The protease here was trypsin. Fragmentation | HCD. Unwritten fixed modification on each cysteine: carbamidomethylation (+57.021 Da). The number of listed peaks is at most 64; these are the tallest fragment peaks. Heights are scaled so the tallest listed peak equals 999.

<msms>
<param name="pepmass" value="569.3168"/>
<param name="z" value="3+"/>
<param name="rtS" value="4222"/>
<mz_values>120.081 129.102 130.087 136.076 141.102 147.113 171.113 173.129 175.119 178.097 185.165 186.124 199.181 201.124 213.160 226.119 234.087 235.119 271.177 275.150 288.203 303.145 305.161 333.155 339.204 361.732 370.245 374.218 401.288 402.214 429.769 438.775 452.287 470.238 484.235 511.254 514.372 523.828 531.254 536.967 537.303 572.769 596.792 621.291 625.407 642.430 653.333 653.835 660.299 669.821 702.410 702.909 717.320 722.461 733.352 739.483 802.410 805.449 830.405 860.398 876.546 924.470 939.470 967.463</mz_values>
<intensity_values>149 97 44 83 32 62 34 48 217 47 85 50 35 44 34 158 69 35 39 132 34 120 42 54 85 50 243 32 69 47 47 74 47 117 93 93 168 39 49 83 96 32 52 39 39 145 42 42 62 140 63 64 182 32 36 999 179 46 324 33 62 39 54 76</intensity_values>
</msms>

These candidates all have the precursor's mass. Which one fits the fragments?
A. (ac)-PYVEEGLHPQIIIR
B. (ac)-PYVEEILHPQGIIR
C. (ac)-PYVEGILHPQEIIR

The answer is A.

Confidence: 90%
Ion assignments:
m/z 136.076: imm Y
m/z 171.113: int. GL
m/z 175.119: y1
m/z 226.119: int. PQ
m/z 235.119: int. HP
m/z 271.177: y2-NH3
m/z 288.203: y2
m/z 339.204: int. PQI
m/z 361.732: y6-NH3++
m/z 370.245: y6++
m/z 401.288: y3
m/z 438.775: y7++
m/z 452.287: int. PQII
m/z 484.235: b8++
m/z 514.372: y4
m/z 523.828: y9++
m/z 531.254: b4
m/z 596.792: b10++
m/z 625.407: y5-NH3
m/z 642.430: y5
m/z 653.333: b11++
m/z 653.835: b11++ isotope
m/z 660.299: b5
m/z 702.410: y12++
m/z 702.909: y12++ isotope
m/z 717.320: b6
m/z 722.461: y6-NH3
m/z 739.483: y6
m/z 830.405: b7
m/z 876.546: y7
m/z 967.463: b8